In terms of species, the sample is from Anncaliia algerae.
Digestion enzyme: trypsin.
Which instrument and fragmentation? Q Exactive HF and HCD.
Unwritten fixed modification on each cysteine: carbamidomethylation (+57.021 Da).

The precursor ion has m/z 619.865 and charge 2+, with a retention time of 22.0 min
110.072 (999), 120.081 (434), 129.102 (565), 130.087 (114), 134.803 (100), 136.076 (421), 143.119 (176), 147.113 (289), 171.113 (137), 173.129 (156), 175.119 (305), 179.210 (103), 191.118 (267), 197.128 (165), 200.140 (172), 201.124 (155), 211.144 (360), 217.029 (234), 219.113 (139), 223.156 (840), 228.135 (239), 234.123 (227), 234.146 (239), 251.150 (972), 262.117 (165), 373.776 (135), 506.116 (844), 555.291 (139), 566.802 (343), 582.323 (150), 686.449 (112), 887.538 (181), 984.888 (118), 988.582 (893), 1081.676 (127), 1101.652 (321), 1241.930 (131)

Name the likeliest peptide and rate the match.
HLTNSAIITLR 99%

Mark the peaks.
175.119 = y1, 686.449 = y6, 887.538 = y8, 988.582 = y9, 1101.652 = y10, 251.150 = b2, 223.156 = a2, 110.072 = H immonium

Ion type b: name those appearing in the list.
b2.

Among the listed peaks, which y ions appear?
y1, y6, y8, y9 and y10.

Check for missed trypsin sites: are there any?
None were missed.